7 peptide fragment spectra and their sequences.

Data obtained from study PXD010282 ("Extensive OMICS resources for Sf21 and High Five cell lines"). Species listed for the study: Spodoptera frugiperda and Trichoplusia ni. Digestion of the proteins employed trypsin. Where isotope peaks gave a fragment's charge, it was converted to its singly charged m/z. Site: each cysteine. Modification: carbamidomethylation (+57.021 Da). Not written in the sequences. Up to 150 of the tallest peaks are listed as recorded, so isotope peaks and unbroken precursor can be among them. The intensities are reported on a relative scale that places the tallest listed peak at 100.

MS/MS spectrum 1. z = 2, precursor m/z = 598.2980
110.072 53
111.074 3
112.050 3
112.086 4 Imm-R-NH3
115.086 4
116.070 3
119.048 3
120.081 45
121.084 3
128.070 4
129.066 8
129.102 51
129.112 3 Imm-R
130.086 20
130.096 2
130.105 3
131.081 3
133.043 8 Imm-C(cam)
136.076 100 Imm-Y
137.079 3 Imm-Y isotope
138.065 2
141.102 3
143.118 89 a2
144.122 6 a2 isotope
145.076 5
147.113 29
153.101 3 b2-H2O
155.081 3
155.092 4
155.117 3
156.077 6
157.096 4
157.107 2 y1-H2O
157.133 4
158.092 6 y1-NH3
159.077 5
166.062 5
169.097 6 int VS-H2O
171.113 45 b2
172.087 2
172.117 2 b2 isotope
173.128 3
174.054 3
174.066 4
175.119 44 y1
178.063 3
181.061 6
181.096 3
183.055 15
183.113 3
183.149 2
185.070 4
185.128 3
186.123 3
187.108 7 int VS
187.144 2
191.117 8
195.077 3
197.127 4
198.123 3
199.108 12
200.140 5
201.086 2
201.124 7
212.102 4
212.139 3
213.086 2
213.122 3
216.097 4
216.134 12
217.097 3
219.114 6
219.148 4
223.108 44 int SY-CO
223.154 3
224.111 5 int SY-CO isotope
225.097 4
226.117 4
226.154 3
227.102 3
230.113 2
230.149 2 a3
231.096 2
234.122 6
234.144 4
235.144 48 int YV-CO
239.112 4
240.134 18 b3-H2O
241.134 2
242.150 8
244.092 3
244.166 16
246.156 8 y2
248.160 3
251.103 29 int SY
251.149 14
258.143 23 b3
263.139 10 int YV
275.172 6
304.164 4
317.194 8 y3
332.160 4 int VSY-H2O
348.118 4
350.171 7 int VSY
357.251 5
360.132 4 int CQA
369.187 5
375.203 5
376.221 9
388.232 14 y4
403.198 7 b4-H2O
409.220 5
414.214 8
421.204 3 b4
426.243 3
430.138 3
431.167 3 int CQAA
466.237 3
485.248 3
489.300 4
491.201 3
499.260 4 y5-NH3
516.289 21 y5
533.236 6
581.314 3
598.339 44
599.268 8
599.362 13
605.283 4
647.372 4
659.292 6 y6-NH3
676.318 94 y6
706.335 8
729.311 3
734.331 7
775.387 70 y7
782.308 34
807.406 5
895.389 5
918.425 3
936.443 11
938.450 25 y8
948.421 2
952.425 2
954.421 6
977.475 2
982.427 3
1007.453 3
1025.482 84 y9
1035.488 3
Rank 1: AVSYVCQAAAR
Posterior probability: 0.99
Chemical formula: C50H82N16O16S | Precursor mass error: -0.1 ppm | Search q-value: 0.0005 | Protein match: Membrane-associated guanylate kinase, WW and PDZ domain-containing protein 1 isoform X1 (LOC118280745, A0A9R0DXE9)

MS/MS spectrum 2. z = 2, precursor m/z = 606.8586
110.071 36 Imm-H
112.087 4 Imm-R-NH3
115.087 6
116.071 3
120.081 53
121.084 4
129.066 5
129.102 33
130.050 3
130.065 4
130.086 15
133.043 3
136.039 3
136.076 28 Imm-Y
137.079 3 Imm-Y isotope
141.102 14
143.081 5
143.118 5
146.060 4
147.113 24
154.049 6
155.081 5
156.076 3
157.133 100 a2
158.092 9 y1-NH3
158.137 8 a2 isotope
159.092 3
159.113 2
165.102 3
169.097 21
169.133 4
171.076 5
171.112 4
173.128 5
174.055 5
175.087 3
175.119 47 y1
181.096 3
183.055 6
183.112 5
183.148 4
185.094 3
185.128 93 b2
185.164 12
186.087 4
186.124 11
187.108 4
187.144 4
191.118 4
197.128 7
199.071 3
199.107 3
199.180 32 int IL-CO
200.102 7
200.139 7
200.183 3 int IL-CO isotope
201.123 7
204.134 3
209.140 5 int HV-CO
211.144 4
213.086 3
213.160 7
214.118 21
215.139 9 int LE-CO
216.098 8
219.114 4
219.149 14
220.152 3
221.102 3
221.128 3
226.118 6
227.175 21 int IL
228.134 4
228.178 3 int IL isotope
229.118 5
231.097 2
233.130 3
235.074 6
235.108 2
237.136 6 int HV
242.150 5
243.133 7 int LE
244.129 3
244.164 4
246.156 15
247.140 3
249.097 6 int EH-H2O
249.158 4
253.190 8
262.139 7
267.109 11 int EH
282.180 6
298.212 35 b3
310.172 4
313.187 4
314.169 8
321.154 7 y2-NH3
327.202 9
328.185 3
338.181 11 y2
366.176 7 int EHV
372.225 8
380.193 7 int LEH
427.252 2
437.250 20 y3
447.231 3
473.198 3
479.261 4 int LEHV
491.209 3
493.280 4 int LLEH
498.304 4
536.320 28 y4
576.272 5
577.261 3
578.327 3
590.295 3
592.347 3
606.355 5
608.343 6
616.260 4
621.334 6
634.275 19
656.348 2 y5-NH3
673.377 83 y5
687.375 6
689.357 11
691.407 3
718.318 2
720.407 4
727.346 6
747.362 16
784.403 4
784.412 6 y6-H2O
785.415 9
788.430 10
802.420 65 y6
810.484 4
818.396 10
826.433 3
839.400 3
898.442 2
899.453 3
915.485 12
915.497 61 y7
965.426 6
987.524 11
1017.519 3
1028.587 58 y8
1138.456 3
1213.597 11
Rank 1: AILLEHVVYR
Posterior probability: 0.99
Chemical formula: C57H93N15O14 | Precursor mass error: +0.0 ppm | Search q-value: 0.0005 | Protein match: Phosphoacetylglucosamine mutase (LOC118270446, A0A9R0EXN3)

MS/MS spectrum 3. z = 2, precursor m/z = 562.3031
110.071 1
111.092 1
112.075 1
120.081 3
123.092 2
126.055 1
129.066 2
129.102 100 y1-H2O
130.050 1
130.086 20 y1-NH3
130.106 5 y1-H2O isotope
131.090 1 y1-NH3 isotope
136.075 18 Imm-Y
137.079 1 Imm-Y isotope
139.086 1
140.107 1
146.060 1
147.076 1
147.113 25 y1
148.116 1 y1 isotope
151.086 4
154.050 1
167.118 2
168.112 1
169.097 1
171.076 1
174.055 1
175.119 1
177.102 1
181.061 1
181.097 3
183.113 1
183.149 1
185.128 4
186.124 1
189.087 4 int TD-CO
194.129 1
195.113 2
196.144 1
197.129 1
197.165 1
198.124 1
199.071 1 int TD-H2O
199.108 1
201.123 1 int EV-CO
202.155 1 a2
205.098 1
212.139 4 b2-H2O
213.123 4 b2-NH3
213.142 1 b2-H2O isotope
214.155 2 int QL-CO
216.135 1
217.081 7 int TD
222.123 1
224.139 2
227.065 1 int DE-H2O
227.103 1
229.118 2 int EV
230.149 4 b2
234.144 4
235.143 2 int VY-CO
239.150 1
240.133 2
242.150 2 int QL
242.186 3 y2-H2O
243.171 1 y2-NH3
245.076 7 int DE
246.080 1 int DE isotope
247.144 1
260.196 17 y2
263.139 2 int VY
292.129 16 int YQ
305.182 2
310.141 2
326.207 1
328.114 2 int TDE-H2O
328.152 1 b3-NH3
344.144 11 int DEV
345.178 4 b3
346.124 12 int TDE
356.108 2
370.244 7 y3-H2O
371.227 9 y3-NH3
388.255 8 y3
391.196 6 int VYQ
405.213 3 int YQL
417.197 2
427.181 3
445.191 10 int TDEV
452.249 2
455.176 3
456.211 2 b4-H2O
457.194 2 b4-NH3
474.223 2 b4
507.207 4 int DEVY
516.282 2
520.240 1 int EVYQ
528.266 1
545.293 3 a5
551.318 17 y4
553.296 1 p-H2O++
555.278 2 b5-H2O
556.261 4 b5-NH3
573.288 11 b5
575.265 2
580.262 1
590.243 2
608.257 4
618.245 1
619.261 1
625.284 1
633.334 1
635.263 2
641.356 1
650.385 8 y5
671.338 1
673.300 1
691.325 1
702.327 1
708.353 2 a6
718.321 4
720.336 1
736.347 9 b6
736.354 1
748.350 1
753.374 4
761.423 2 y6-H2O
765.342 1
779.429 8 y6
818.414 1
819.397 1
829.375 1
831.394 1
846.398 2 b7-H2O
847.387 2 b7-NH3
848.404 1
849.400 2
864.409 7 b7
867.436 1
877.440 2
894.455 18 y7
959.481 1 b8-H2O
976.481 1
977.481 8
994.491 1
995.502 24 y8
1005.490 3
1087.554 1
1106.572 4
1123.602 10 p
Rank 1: KTDEVYQLK
Posterior probability: 0.99
Chemical formula: C50H82N12O17 | Precursor mass error: -0.4 ppm | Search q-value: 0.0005 | Protein match: Proliferation-associated protein 2G4 (LOC118268095, A0A2H1WJA6)

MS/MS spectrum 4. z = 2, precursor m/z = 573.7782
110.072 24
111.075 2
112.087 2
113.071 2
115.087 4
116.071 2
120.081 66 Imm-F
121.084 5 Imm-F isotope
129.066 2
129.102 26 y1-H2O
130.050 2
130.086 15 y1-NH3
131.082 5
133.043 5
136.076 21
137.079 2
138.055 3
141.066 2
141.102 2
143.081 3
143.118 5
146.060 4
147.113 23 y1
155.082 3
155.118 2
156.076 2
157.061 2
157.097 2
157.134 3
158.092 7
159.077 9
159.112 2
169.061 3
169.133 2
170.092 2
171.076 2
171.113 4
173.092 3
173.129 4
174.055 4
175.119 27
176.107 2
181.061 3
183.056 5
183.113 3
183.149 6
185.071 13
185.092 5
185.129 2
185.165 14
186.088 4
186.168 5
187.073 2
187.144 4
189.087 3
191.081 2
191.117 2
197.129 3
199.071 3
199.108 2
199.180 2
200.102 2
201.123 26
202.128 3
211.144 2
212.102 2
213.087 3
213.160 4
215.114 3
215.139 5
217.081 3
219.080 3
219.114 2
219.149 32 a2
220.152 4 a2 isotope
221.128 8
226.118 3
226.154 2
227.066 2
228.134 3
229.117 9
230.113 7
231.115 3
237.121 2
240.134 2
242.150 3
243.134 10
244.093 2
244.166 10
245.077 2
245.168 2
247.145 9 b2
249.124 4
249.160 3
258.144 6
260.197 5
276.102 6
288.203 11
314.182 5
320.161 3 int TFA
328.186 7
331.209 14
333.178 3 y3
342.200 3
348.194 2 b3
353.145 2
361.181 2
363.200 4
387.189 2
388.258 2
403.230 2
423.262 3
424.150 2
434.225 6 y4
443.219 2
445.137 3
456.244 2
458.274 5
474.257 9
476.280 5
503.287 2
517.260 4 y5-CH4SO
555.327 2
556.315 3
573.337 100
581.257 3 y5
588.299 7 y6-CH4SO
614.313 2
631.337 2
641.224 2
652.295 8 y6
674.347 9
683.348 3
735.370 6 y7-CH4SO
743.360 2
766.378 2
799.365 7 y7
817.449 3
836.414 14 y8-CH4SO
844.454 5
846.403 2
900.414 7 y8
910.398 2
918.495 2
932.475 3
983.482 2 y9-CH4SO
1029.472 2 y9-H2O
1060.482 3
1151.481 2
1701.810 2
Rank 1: VFTFAM[Oxidation]TADK
Posterior probability: 0.99
Chemical formula: C52H79N11O16S | Precursor mass error: -0.7 ppm | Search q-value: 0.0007

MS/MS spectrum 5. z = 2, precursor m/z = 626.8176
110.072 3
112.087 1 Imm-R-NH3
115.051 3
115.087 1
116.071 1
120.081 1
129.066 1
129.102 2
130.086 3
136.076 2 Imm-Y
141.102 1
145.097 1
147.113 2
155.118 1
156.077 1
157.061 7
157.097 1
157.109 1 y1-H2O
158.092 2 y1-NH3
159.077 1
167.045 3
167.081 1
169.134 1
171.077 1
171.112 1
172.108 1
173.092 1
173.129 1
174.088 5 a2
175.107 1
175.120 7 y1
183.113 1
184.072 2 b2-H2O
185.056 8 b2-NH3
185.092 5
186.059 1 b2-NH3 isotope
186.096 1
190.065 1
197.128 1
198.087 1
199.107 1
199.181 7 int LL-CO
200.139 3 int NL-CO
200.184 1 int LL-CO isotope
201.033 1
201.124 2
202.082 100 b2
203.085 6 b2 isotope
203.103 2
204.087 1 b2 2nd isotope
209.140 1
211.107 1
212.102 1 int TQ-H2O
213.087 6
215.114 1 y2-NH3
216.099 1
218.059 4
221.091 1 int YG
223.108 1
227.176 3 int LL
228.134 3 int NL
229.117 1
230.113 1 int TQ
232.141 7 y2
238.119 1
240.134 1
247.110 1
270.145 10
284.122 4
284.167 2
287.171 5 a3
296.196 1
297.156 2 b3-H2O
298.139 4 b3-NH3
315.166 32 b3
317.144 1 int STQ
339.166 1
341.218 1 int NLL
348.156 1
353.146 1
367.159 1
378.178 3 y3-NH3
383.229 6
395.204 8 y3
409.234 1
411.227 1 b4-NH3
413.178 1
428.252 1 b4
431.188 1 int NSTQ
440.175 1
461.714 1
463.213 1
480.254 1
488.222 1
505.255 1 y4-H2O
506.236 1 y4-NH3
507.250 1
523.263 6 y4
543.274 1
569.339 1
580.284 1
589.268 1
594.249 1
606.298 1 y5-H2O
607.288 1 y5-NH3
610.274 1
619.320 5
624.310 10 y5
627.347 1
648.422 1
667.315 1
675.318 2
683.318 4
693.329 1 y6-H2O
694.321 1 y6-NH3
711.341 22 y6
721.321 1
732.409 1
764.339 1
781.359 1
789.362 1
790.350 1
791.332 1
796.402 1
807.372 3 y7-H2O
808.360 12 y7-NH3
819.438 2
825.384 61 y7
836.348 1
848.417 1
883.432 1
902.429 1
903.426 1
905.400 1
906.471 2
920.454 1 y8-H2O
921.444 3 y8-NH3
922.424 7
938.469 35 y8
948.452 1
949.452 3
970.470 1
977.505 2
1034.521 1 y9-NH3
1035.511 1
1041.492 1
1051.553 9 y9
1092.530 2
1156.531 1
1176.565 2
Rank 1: SNLLNSTQYGR
Posterior probability: 0.99
Chemical formula: C52H85N17O19 | Precursor mass error: -0.1 ppm | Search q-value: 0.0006 | Protein match: Nucleolar protein 9 (LOC118277547, A0A9R0ERY4)

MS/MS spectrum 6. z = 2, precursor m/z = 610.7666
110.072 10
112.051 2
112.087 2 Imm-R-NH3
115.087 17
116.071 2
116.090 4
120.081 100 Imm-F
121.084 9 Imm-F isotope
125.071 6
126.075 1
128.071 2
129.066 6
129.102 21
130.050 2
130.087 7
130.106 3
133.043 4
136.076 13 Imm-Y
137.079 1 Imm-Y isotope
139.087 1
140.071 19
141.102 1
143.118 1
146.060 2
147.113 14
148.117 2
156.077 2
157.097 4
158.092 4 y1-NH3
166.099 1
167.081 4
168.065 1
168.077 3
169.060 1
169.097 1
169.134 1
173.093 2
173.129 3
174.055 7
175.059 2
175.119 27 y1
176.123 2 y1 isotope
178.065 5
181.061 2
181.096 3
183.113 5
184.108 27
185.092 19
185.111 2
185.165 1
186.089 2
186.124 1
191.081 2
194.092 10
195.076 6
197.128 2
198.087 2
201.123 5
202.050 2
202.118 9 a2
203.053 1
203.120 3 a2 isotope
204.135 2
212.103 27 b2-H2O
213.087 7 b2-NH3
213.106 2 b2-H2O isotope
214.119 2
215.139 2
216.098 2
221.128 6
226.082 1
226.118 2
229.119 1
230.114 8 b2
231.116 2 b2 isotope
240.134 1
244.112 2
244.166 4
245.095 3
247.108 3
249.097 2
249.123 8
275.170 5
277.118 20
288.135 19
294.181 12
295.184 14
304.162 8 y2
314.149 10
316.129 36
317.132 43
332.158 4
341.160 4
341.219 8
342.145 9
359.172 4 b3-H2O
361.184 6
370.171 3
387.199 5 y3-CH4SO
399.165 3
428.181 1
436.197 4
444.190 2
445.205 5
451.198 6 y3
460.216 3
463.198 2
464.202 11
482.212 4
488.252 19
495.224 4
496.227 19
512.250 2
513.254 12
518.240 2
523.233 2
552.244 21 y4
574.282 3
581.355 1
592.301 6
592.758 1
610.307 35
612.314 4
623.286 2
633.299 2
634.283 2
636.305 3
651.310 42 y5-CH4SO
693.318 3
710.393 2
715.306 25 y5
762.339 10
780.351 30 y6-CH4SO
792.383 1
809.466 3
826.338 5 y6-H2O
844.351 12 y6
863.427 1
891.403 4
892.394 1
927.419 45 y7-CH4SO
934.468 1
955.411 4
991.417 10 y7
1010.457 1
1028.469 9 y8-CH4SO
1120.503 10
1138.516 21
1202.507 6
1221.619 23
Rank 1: QTFEYTM[Oxidation]ER
Posterior probability: 0.99
Chemical formula: C52H77N13O19S | Precursor mass error: +0.6 ppm | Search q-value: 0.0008

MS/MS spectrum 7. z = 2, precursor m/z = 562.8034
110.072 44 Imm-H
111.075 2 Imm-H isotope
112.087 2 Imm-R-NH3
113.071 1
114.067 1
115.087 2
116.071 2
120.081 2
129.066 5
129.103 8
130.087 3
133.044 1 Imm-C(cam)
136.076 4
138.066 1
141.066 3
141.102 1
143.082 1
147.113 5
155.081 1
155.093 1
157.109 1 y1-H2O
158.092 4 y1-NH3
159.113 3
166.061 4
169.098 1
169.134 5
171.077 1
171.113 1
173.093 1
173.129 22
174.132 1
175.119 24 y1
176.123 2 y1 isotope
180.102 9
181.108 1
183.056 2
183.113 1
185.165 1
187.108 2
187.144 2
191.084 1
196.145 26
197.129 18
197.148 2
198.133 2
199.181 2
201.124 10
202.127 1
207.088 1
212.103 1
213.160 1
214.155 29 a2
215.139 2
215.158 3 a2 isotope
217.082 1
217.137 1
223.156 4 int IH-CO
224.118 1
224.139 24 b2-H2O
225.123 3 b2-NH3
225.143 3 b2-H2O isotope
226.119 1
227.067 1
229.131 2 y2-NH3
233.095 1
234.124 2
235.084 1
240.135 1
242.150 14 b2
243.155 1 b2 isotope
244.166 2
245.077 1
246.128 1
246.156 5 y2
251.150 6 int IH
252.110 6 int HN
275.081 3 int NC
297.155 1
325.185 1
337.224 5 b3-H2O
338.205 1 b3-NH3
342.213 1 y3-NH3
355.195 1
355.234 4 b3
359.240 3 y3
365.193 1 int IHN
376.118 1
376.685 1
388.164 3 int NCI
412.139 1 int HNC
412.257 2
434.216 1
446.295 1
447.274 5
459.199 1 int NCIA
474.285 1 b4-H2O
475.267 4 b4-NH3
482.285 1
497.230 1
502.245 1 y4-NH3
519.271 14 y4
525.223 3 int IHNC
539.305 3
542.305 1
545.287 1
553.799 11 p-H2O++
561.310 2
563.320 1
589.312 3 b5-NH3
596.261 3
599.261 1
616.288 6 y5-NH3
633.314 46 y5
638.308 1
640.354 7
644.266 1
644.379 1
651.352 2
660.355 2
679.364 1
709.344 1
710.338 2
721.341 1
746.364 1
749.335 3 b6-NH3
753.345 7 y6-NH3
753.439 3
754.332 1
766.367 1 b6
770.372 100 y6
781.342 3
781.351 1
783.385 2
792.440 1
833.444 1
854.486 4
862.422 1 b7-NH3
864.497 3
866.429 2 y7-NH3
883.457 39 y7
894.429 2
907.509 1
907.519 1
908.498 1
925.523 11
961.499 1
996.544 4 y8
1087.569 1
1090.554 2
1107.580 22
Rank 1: QLIHNCIAR
Posterior probability: 0.99
Chemical formula: C47H81N17O13S | Precursor mass error: +0.2 ppm | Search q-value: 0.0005